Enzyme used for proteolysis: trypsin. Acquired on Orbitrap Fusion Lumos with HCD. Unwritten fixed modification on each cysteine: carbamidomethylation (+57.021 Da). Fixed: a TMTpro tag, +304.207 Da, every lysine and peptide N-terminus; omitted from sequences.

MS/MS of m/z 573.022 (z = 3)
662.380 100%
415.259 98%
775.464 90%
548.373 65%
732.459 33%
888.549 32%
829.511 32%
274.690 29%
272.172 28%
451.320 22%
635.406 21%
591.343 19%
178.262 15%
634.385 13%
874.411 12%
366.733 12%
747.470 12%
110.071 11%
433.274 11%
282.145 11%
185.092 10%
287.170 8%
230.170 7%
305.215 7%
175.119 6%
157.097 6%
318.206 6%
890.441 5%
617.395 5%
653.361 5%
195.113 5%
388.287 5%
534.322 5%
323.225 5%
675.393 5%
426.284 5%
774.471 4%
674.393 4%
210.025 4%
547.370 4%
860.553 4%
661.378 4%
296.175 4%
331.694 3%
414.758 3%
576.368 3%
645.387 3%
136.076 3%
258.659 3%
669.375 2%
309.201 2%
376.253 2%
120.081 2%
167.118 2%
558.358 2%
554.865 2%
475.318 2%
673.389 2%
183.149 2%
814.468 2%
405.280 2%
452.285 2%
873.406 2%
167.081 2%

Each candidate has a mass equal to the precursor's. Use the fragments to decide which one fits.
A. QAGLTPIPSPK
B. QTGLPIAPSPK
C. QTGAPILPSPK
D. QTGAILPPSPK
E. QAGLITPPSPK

The peptide is QTGAILPPSPK (D). Counting the matched b and y ions gives 9 for A, 10 for B, 11 for C, 15 for D and 11 for E.

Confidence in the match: near certain, 99%
Annotation:
- internal-PS-CO, 157.097
- internal-PS-H2O, 167.081
- internal-PP-CO, 167.118
- internal-PS, 185.092
- internal-PP, 195.113
- y(2)++, 274.690
- internal-PPS, 282.145
- whole tag, 305.215
- y(3)-H2O++, 309.201
- y(3)++, 318.206
- y(4)++, 366.733
- a(1), 405.280
- y(5)++, 415.259
- b(1), 433.274
- y(1), 451.320
- b(2), 534.322
- y(2), 548.373
- b(3), 591.343
- y(3)-H2O, 617.395
- y(10)-NH3++, 634.385
- y(3), 635.406
- b(4), 662.380
- y(4), 732.459
- a(5), 747.470
- b(5), 775.464
- y(5), 829.511
- a(6), 860.553
- b(6), 888.549